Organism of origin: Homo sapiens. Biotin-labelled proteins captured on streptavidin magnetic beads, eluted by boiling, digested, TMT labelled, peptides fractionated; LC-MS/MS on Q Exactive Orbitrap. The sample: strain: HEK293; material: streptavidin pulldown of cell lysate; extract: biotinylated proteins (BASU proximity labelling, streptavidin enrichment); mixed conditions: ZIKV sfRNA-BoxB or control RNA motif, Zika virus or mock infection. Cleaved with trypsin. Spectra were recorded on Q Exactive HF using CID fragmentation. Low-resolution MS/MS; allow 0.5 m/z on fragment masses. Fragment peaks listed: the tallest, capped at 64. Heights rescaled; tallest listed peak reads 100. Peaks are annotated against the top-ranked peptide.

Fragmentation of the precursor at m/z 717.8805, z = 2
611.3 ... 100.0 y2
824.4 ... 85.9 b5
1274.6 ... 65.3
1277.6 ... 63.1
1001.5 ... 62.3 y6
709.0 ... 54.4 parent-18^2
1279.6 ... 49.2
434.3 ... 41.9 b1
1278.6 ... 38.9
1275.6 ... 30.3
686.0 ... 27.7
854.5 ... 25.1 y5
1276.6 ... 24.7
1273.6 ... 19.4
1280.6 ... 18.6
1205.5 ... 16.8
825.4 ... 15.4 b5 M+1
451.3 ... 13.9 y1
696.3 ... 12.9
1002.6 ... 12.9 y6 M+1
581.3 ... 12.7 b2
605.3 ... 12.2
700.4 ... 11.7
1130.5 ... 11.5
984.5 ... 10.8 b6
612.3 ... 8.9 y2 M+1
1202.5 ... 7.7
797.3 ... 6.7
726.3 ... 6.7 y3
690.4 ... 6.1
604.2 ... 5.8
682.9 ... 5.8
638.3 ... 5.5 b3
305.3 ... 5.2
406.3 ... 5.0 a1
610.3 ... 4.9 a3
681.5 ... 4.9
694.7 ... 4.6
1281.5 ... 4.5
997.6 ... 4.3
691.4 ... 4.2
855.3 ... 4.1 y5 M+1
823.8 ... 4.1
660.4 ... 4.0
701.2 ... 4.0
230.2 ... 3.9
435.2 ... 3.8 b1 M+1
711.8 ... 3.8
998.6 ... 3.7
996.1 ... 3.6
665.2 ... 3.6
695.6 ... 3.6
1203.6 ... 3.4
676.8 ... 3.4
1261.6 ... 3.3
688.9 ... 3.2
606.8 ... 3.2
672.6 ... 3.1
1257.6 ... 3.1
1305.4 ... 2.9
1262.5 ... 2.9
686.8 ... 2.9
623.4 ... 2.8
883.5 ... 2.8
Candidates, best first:
#1 (+304.21)-EFGADC(+57.02)K(+304.21), 99%
Elemental formula: C50[13C]14H101N11[15N]4O19S | Calculated mass: 1433.7470 Da | Bonds covered: 6 of 6 | Organism: Homo sapiens | Precursor neutral mass: 1433.746 Da